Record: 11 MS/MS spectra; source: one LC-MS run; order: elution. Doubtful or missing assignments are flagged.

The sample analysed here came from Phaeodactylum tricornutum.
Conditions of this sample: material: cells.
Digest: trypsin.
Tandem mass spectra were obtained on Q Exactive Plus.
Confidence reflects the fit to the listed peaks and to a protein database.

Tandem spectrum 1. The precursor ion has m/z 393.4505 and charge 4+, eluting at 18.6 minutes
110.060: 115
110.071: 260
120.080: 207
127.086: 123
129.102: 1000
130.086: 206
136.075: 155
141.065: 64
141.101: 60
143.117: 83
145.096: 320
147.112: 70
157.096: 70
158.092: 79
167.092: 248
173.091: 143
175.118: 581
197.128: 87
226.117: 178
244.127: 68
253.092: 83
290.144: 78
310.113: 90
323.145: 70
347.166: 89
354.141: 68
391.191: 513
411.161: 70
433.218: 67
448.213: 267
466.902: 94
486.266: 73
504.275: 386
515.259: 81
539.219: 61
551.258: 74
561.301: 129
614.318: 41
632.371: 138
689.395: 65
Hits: {"ATTDH(cam)QLDKLTDR": "30%", "ATTDHQLD(cam)KLTDR": "15%", "ATTD(cam)HQLDKLTDR": "15%", "(cam)-ATTDHQLDKLTDR": "10%"}
These differ only in where the modification sits.
Fragment matches (best match): {"y1 +R": 175.118, "y2 +D": 290.144, "y3 +T": 391.191, "y4 +L": 504.275, "y5 +K": 632.371, "y10+++": 433.218, "y11+++ +T": 466.902, "b2 +AT": 173.091, "y1-NH3": 158.092, "y4-H2O": 486.266, "y4-NH3++": 244.127, "a2": 145.096, "internal DH(cam)": 310.113, "internal H(cam)Q": 323.145, "internal TDH(cam)": 411.161, "internal TDH(cam)Q": 539.219, "internal DH(cam)QL": 551.258, "immonium H": 110.071}

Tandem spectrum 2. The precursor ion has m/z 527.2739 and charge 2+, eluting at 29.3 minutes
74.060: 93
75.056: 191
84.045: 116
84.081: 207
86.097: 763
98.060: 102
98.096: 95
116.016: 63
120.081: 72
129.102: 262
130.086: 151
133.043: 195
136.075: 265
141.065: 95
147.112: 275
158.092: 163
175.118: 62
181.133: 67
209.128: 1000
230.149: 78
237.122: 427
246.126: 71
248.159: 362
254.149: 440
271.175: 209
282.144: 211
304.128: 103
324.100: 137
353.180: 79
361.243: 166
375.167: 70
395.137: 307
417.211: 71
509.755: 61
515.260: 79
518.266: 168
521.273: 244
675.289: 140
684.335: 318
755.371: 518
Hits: {"(cam)-QIAYC(cam)ITK": "50%"}
Fragment matches: {"y1 +K": 147.112, "y2 +T": 248.159, "y3 +I": 361.243, "y4 +C(cam)": 521.273, "y5 +Y": 684.335, "y6 +A": 755.371, "y1-H2O": 129.102, "y1-NH3": 130.086, "y2-H2O": 230.149, "b2-NH3": 282.144, "b3-NH3": 353.180, "b4-H2O": 515.260, "b5-H2O": 675.289, "a1": 158.092, "a2": 271.175, "precursor-H2O++": 518.266, "internal YC(cam)": 324.100, "internal C(cam)IT": 375.167, "internal AYC(cam)": 395.137, "immonium T": 74.060, "immonium Q-NH3": 84.045, "immonium K-NH3": 84.081, "immonium L/I": 86.097, "immonium C(cam)": 133.043, "immonium Y": 136.075}

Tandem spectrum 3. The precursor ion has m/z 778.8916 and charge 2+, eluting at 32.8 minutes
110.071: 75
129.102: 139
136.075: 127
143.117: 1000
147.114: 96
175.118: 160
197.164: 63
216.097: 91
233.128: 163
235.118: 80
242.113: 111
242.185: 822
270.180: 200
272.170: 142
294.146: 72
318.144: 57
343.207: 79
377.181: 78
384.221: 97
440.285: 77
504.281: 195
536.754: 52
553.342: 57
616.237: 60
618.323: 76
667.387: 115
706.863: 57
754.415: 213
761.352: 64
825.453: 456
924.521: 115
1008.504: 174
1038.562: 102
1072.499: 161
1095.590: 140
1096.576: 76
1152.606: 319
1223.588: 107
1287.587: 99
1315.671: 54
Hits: {"(cam)-LVNTPNQDNPLM(ox)K": "70%"}
Fragment matches: {"y1 +K": 147.114, "y2 +M(ox)": 294.146, "y4 +PL": 504.281, "y5 +N": 618.323, "y9": 1072.499, "y9++": 536.754, "y11 +NT": 1287.587, "b2 +(cam)-LV": 270.180, "b3 +N": 384.221, "y1-H2O": 129.102, "y4-CH4SO": 440.285, "y9-CH4SO": 1008.504, "y11-CH4SO": 1223.588, "a1": 143.117, "a2": 242.185, "internal NT": 216.097}

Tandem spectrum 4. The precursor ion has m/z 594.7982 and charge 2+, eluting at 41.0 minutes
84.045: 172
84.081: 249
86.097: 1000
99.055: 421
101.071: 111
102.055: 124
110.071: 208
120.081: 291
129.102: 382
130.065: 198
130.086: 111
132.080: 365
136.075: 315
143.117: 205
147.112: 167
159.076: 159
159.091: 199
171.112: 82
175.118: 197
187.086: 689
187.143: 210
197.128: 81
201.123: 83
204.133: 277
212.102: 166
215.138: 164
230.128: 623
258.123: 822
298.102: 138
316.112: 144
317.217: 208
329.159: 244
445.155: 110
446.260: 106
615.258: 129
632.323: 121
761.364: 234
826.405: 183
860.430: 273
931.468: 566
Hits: {"AWAVEE(cam)EIGK": "70%"}
Fragment matches: {"y1 +K": 147.112, "y2 +G": 204.133, "y3 +I": 317.217, "y4 +E": 446.260, "y5 +E(cam)": 632.323, "y6 +E": 761.364, "y7 +V": 860.430, "y8 +A": 931.468, "b2 +AW": 258.123, "b3 +A": 329.159, "y1-H2O": 129.102, "y1-NH3": 130.086, "a2": 230.128, "internal AV-CO": 143.117, "internal AV": 171.112, "internal EE(cam)-H2O": 298.102, "internal EE(cam)": 316.112, "internal EE(cam)E": 445.155, "immonium E-H2O": 84.045, "immonium K-NH3": 84.081, "immonium L/I": 86.097, "immonium E": 102.055, "immonium W": 159.091}

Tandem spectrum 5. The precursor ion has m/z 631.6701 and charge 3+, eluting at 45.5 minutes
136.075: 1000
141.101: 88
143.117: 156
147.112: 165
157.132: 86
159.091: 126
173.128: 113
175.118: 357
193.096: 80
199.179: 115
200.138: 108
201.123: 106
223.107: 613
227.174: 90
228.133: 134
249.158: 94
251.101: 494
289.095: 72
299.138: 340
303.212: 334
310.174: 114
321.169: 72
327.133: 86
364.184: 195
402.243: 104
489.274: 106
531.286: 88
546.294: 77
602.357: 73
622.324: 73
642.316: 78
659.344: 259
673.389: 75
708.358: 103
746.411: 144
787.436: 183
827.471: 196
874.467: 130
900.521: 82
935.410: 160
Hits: {"SYLLATDGGNLNAIADKR at M+1": "99%"}
Modified residues: none | Matched intensity: 59% | Cleavages seen: 11 of 17
Fragment matches: {"y1 +R": 175.118, "y2 +K": 303.212, "y4 +AD": 489.274, "y5 +I": 602.357, "y6 +A": 673.389, "y7 +N": 787.436, "y8 +L": 900.521, "y12++": 622.324, "y14++ +AT": 708.358, "b2 +SY": 251.101, "b3 +L": 364.184, "a2": 223.107, "internal LL-CO": 199.179, "internal NL-CO": 200.138, "internal LL": 227.174, "internal NL": 228.133, "immonium Y": 136.075}

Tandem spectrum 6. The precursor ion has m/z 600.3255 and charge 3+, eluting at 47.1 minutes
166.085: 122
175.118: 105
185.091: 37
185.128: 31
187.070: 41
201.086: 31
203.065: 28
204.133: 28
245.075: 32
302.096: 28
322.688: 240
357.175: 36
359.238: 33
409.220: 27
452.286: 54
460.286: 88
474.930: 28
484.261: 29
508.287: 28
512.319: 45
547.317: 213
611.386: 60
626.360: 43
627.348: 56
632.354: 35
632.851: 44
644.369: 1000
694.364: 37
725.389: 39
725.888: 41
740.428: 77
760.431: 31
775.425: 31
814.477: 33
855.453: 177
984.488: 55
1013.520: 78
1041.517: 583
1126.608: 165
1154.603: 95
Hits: {"IRLEVEDEGIPSTALR at M+1": "90%"}
Modified residues: none | Matched intensity: 84% | Cleavages seen: 11 of 15
Fragment matches: {"y1 +R": 175.118, "y3 +AL": 359.238, "y4 +T": 460.286, "y5 +S": 547.317, "y6 +P": 644.369, "y6++": 322.688, "y8 +GI": 814.477, "b4": 512.319, "b5 +V": 611.386, "b6 +E": 740.428, "b7 +D": 855.453, "b8 +E": 984.488, "b9 +G": 1041.517, "b10 +I": 1154.603, "y6-H2O": 626.360, "y6-NH3": 627.348, "a9": 1013.520, "a10": 1126.608, "internal PS": 185.091, "internal AL": 185.128, "internal EG": 187.070, "internal ED": 245.075, "internal DEG": 302.096, "internal PSTA": 357.175}

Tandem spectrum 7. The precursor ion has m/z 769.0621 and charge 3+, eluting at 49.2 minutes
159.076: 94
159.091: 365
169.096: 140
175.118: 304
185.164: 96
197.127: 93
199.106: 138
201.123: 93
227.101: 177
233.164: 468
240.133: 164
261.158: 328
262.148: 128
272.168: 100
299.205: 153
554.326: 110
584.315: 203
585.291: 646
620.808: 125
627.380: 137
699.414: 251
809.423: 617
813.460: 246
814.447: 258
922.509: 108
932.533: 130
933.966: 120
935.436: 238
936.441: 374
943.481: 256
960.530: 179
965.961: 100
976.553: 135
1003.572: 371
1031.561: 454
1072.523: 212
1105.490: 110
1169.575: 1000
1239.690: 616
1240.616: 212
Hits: {"FILPAAYDSM(ox)EKIPQPTNPR at M+1": "85%"}
Modified residues: oxidation on M10 | Matched intensity: 25% | Cleavages seen: 7 of 19
Fragment matches: {"y1 +R": 175.118, "y2 +P": 272.168, "y5 +PTN": 584.315, "y7 +PQ": 809.423, "y8 +I": 922.509, "y17++": 965.961, "b2 +FI": 261.158, "y17-CH4SO++": 933.966, "a2": 233.164, "internal PAA": 240.133}

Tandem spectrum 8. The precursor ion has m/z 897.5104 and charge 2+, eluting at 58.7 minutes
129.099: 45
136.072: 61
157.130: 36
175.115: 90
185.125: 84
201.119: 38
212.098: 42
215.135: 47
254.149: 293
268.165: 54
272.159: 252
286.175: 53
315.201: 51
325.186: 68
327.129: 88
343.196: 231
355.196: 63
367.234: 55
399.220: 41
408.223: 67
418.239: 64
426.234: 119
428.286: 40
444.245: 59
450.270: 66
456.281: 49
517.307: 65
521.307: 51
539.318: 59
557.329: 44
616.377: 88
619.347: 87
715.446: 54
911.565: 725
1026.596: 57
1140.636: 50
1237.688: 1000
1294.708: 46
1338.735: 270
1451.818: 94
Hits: {"ASLALTPNDPVVVVSGVR": "99%"}
Modified residues: none | Matched intensity: 82% | Cleavages seen: 11 of 17
Fragment matches: {"y4": 418.239, "y5 +V": 517.307, "y6 +V": 616.377, "y7 +V": 715.446, "y9 +PV": 911.565, "y10 +D": 1026.596, "y11 +N": 1140.636, "y12 +P": 1237.688, "y12++": 619.347, "y13 +T": 1338.735, "y14 +L": 1451.818, "b3 +ASL": 272.159, "b4 +A": 343.196, "b5 +L": 456.281, "b6 +T": 557.329, "b3-H2O": 254.149, "b4-H2O": 325.186, "b6-H2O": 539.318, "a4": 315.201, "a5": 428.286, "internal ALT-H2O": 268.165, "internal ALT": 286.175, "internal PND": 327.129, "internal LTPN": 426.234}

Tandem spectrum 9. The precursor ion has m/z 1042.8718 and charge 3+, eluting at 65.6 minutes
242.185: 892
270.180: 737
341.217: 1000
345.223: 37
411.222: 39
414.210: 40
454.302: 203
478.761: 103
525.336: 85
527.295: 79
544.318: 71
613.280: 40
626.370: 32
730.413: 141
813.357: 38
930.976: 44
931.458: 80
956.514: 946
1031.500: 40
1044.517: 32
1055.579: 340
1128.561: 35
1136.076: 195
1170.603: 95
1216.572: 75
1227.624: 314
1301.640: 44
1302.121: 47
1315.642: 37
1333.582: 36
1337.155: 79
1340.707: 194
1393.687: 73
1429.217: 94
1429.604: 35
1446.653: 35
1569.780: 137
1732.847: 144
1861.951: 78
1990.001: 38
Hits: {"(cam)-VLAIATDDPLAEKYNDIGDVPESVQAGIR": "70%"}
Fragment matches: {"y3 +GIR": 345.223, "y5 +QA": 544.318, "y7 +SV": 730.413, "y9 +PE": 956.514, "y9++": 478.761, "y10 +V": 1055.579, "y11 +D": 1170.603, "y12 +G": 1227.624, "y13 +I": 1340.707, "y15 +ND": 1569.780, "y16 +Y": 1732.847, "y17++ +K": 930.976, "y18 +E": 1990.001, "y21++ +PLA": 1136.076, "y24++ +TDD": 1301.640, "y25++ +A": 1337.155, "y26++ +I": 1393.687, "y27++ +A": 1429.217, "b2 +(cam)-VL": 270.180, "b3 +A": 341.217, "b4 +I": 454.302, "b5 +A": 525.336, "y5-NH3": 527.295, "a2": 242.185, "internal PLAE": 411.222}

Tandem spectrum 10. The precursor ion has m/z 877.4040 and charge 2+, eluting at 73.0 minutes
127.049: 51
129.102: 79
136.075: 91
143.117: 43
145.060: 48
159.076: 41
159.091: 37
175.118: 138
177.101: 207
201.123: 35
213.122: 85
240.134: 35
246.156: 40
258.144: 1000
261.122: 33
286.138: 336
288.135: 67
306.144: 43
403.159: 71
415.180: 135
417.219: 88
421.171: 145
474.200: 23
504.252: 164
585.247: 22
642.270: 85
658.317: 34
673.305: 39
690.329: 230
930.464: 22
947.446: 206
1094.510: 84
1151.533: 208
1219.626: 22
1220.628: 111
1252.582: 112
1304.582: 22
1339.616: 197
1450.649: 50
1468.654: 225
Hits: {"(cam)-DIESTGFAWWSGNAR": "50%", "D(cam)IESTGFAWWSGNAR": "25%"}
These differ only in where the modification sits.
Fragment matches (best match): {"y1 +R": 175.118, "y2 +A": 246.156, "y4 +GN": 417.219, "y5 +S": 504.252, "y6 +W": 690.329, "y8 +AW": 947.446, "y9 +F": 1094.510, "y10 +G": 1151.533, "y11 +T": 1252.582, "y12 +S": 1339.616, "y13 +E": 1468.654, "b2 +(cam)-DI": 286.138, "b3 +E": 415.180, "y6-NH3": 673.305, "y13-H2O": 1450.649, "b5-H2O": 585.247, "b6-H2O": 642.270, "a1": 145.060, "a2": 258.144, "internal TG": 159.076, "internal TGF-H2O": 288.135, "internal TGF": 306.144, "immonium W": 159.091}

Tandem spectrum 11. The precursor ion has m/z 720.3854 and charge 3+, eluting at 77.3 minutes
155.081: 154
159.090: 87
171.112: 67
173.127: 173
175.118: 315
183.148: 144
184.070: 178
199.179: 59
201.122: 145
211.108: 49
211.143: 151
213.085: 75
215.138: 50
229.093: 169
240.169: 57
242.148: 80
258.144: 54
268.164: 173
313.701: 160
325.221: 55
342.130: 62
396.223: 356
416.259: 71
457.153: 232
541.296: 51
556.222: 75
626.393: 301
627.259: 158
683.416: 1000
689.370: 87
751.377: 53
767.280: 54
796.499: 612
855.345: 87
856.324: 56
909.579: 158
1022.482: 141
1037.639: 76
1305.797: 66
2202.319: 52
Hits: {"(cam)-GNPDEDVAPGLQILGPILQR": "35%"}
Fragment matches: {"y1 +R": 175.118, "y3 +LQ": 416.259, "y5 +PI": 626.393, "y5++": 313.701, "y6 +G": 683.416, "y7 +L": 796.499, "y8 +I": 909.579, "y9 +Q": 1037.639, "b2 +(cam)-GN": 229.093, "b8": 855.345, "b7-NH3": 767.280, "internal PG": 155.081, "internal VA": 171.112, "internal PI-CO": 183.148, "internal PI": 211.143, "internal PD": 213.085, "internal LQ": 242.148, "internal VAP": 268.164, "internal PDE": 342.130, "internal PGLQ": 396.223, "internal PDED": 457.153, "internal PDEDV": 556.222, "internal PDEDVA": 627.259}